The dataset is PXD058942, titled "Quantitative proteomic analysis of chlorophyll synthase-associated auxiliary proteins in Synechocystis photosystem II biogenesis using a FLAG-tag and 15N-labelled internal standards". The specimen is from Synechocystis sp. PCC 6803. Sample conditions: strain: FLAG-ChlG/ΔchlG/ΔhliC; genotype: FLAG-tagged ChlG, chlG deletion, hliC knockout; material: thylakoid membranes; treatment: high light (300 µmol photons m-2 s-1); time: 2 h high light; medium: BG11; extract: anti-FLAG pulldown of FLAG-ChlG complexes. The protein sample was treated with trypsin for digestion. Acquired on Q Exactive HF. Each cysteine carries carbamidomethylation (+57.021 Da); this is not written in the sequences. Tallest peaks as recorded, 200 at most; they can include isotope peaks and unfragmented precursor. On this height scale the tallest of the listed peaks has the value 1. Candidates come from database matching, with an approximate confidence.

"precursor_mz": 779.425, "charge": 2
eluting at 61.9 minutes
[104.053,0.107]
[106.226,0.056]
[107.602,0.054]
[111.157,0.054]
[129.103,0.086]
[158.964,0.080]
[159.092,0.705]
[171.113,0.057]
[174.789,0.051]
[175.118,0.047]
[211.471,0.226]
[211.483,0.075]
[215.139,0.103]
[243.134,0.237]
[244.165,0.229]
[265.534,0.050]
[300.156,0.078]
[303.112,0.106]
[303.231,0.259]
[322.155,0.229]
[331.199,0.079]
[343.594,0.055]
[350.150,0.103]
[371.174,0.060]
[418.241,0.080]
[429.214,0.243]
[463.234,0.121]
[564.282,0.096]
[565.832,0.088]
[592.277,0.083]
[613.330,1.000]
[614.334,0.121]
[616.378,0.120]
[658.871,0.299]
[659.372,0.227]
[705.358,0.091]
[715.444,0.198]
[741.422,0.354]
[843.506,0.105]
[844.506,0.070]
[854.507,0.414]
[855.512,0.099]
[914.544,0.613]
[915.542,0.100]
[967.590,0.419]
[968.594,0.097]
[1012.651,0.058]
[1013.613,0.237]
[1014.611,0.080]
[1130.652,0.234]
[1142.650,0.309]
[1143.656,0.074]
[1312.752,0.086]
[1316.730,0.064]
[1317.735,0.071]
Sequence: MNGLEVAQVVVGSVR (confidence 99%)
Modifications: none | Share of listed intensity explained: 26% | Cleavages seen: 10 of 14 | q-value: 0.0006 | From protein: Small ribosomal subunit protein bS1A (rps1A, P73530) | Position in protein: 190-204 | Precursor neutral mass: 1556.835 Da | Order not shown by the fragments: M1-N2, G12-V14
Marked peaks: 104.05 -> imm(M); 175.12 -> y1; 300.16 -> int(GLE); 303.11 -> b3; 418.24 -> y4; 616.38 -> y6; 715.44 -> y7; 843.51 -> y8; 844.51 -> y8 iso1; 914.54 -> y9; 915.54 -> y9 iso1; 1013.61 -> y10; 1014.61 -> y10 iso1; 1142.65 -> y11; 1143.66 -> y11 iso1; 1312.75 -> y13